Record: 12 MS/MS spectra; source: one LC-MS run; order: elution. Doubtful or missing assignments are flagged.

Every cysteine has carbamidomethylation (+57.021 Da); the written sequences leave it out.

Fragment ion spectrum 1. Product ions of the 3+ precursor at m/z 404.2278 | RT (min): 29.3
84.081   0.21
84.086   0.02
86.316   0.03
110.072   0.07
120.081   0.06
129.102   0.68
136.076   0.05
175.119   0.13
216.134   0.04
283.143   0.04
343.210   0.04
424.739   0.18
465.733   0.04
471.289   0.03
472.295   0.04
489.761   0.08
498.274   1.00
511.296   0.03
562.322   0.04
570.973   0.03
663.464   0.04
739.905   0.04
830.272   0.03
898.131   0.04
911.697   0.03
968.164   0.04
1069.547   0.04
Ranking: {"SKFYKRPER": "95%"}
Order not fixed by the main ion series: K5-E8
Explained peaks: Imm-K-NH3 84.081 | Imm-F 120.081 | Imm-Y 136.076 | y1 175.119 | b2 216.134 | y5++ 343.210 | y6++ 424.739 | y7-NH3++ 489.761 | y7++ 498.274 | internal KRPE 511.296 | y8++ 562.322

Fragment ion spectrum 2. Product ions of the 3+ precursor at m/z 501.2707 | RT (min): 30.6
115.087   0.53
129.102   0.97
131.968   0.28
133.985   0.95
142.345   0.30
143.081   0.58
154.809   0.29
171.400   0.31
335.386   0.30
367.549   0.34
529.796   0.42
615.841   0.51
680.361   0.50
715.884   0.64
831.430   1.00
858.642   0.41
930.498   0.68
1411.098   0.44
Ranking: {"AAEATKVAEAEKQR": "90%"}
Order not fixed by the main ion series: A4-T5, A8-R14
Explained peaks: a2 115.087 | b2 143.081 | y9++ 529.796 | y11++ 615.841 | y12++ 680.361 | y13++ 715.884 | y7 831.430 | y8 930.498

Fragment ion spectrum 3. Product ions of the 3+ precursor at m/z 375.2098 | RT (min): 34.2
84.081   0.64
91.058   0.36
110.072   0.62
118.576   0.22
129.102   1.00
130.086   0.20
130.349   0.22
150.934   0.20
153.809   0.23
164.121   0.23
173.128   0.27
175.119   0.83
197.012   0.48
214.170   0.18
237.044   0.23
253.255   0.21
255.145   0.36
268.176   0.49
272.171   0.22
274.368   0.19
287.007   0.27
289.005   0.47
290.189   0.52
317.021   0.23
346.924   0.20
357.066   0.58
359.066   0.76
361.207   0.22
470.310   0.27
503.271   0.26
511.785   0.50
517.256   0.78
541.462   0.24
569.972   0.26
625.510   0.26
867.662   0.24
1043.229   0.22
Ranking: {"TVRLHNMPR": "95%"}
Order not fixed by the main ion series: V2-L4
Explained peaks: Imm-H 110.072 | a2 173.128 | y1 175.119 | y2-NH3 255.145 | y2 272.171 | b6++ 361.207 | b4 470.310 | y8-NH3++ 503.271 | y8++ 511.785 | y4 517.256

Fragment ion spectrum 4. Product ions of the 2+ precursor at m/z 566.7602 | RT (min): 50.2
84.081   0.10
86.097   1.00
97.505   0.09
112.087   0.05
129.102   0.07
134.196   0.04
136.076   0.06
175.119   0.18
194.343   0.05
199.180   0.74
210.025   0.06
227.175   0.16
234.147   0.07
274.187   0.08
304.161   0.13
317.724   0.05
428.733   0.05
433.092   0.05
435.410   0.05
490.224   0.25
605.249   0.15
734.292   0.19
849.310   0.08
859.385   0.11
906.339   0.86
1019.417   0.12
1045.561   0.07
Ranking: {"LLNEDEEDR": "50%"}
Explained peaks: Imm-L/I 86.097 | Imm-R-NH3 112.087 | y1 175.119 | a2 199.180 | b2 227.175 | y7 906.339 | y8 1019.417

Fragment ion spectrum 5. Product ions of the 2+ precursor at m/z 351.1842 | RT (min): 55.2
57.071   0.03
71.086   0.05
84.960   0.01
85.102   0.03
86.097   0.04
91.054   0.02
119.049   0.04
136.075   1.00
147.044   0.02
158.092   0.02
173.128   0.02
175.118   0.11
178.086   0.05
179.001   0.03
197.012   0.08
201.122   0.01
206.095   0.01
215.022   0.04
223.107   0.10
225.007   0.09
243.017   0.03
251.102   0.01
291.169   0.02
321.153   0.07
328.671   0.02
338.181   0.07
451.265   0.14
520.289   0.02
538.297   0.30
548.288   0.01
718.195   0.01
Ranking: not identified

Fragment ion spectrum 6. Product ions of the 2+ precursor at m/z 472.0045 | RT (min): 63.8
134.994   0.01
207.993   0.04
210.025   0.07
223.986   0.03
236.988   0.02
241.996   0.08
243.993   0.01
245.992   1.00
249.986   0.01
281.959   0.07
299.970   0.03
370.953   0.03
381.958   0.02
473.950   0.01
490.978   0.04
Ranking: no reliable match

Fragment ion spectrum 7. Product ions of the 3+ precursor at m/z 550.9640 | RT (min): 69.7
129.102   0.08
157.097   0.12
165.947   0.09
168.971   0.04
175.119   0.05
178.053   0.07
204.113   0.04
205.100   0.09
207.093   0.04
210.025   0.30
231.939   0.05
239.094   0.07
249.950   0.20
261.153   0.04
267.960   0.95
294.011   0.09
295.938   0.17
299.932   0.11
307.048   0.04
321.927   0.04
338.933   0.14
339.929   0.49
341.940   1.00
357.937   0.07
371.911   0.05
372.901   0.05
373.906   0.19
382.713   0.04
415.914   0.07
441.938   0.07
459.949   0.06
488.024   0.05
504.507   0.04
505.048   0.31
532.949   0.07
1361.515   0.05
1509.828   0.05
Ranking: no peptide assigned

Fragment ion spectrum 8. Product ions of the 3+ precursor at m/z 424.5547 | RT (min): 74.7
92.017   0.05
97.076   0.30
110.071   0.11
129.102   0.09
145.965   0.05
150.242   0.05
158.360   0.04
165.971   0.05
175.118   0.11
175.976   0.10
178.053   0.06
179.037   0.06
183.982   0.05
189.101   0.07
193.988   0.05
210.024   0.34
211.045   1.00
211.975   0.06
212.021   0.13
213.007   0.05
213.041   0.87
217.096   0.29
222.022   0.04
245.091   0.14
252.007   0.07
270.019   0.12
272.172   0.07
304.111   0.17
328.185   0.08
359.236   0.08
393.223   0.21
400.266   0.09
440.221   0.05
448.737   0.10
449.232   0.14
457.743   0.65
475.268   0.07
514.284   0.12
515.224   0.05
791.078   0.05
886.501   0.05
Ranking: not identified

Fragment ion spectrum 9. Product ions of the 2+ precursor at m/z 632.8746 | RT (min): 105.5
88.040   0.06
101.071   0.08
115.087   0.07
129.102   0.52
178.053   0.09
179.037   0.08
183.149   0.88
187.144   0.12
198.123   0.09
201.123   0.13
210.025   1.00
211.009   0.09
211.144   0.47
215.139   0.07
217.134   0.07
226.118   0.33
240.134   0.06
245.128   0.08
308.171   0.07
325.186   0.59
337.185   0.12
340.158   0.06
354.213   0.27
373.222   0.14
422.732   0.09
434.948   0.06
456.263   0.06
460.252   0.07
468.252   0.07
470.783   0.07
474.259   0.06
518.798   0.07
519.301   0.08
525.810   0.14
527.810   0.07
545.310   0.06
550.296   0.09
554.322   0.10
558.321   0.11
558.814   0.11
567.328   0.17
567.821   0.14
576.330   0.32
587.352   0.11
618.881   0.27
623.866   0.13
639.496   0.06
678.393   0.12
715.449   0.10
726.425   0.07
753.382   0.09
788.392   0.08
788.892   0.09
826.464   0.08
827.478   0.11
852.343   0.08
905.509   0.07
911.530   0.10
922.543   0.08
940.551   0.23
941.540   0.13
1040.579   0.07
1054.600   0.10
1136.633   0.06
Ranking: no confident match

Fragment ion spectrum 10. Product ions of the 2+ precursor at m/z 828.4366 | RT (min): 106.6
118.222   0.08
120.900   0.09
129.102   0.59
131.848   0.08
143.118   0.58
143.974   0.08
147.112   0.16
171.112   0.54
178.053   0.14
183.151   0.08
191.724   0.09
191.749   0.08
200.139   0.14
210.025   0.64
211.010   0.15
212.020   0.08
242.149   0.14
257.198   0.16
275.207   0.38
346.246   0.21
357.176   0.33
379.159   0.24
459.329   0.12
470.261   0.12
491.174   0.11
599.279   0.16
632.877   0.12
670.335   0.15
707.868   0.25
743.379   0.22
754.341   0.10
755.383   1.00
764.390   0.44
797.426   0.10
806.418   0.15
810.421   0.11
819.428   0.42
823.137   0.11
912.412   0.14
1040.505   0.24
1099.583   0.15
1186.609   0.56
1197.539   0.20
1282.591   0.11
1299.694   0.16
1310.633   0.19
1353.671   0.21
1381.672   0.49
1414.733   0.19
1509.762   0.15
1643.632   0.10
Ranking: {"QIDIRSRGYYAWK": "55%"}
Explained peaks: y1-H2O 129.102 | y1 147.112 | b2 242.149 | b3 357.176 | b4 470.261 | y11++ 707.868 | b12++ 755.383 | precursor-H2O++ 819.428 | y9 1186.609 | y10 1299.694 | y11 1414.733 | b12 1509.762

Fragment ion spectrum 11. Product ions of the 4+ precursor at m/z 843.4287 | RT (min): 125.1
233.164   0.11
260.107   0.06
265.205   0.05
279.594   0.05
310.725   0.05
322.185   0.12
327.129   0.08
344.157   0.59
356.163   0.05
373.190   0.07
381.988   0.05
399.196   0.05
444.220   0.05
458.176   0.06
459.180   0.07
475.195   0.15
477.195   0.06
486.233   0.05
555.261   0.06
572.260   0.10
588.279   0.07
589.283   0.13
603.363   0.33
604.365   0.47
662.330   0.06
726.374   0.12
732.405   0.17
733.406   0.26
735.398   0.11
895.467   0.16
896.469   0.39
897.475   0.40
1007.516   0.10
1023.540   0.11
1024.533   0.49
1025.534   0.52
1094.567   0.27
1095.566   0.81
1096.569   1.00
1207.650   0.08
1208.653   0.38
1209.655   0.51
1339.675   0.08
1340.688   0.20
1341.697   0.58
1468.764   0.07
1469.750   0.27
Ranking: not identified

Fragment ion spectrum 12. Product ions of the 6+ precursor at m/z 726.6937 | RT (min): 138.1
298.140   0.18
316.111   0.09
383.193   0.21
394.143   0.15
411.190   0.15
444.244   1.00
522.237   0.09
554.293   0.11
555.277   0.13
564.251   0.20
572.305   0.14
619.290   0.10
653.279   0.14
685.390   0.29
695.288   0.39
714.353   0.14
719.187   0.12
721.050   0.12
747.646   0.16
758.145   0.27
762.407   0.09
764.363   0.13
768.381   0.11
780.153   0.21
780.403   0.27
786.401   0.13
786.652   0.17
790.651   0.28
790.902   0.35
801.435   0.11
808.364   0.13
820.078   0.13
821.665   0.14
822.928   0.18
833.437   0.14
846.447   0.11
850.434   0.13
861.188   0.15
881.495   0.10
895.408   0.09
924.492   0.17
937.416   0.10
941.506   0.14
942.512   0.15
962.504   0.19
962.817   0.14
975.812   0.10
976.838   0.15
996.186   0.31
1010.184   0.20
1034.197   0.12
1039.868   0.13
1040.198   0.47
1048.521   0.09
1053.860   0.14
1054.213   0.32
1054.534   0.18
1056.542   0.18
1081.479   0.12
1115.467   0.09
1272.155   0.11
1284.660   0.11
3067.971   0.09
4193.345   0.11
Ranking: unidentified

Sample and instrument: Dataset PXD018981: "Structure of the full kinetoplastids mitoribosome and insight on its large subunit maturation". Organisms in this study: Leishmania tarentolae and Trypanosoma cruzi cruzi. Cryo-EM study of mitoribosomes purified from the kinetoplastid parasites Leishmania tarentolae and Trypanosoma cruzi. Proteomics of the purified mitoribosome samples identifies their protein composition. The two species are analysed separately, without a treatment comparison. enzyme=trypsin. The instrument was Q Exactive.